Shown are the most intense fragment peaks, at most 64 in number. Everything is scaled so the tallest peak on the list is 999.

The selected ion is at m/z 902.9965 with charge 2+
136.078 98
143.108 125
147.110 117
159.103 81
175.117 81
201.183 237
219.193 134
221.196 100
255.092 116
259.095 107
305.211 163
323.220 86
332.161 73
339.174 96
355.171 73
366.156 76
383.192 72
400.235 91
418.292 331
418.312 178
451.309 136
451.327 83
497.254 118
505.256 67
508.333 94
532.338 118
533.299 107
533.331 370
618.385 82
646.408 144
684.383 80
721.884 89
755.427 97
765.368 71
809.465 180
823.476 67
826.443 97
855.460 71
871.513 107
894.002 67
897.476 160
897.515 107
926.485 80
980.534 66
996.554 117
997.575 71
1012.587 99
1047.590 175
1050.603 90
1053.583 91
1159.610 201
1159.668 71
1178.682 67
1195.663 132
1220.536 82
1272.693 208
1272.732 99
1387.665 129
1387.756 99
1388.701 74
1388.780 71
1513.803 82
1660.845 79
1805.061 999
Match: (itraq8)-LDLYVAAAGINPQR
Assignment confidence: 99%
PTMs: an iTRAQ 8-plex tag on the N-terminus | Chemical formula: C74[13C]7H133N22[15N]O23 | Mass error: -20.2 ppm | Backbone bonds with an ion: 11 of 13 | Precursor neutral mass: 1803.978 Da | Order not shown by the fragments: I10-N11, P12-Q13
Ions assigned: 175.117 (y1), 400.235 (y3), 684.383 (y6), 755.427 (y7), 826.443 (y8), 897.476 (y9), 996.554 (y10), 1159.610 (y11), 1272.693 (y12), 1387.756 (y13), 418.292 (b1), 533.331 (b2), 646.408 (b3), 809.465 (b4), 1050.603 (b7), 1178.682 (b9), 383.192 (y3-NH3), 497.254 (y4-NH3), 1388.780 (b11-NH3), 618.385 (a3), 894.002 (precursor-H2O++), 136.078 (Imm-Y), 305.211 (whole tag)

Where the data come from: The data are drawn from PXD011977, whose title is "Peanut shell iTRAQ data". Derived from Arachis hypogaea. Digested with trypsin. Tandem mass spectra were obtained on TripleTOF 5600.